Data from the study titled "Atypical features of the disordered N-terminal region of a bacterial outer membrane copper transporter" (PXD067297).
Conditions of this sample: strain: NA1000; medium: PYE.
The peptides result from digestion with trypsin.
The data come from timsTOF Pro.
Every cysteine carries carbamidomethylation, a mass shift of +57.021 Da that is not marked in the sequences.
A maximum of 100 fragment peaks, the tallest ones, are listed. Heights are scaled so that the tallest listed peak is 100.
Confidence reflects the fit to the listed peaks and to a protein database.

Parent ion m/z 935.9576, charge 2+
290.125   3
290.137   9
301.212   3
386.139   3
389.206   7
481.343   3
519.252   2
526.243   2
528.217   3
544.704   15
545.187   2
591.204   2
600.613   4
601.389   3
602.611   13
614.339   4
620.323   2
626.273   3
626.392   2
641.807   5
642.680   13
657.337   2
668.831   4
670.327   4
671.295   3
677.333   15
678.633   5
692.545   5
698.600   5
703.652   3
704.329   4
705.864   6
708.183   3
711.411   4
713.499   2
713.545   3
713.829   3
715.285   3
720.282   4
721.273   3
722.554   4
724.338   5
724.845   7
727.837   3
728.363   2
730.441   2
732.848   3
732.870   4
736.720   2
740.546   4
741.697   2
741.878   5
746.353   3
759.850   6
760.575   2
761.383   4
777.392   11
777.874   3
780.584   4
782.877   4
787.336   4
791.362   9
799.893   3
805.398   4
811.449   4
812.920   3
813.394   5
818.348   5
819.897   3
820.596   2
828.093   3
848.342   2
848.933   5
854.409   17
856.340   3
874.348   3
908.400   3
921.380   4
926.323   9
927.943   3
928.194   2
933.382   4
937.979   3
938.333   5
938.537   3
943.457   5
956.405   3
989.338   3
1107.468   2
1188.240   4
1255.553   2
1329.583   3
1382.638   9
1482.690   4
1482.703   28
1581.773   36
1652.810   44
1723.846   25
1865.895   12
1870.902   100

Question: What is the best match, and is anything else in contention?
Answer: {"VVAKPSEQVDDNAEVAAE": 0.99}

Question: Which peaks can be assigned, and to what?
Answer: y3 at 290.137 | y4 at 389.206 | y8 at 818.348 | y9 at 933.382 | b7 at 711.411 | b9 at 938.537 | b12^2+ at 641.807 | b13^2+ at 677.333 | b14 at 1482.703 | b15 at 1581.773 | b16 at 1652.810 | b17 at 1723.846 | b13-NH3^2+ at 668.831 | b14-H2O^2+ at 732.848 | b15-NH3^2+ at 782.877 | precursor at 1870.902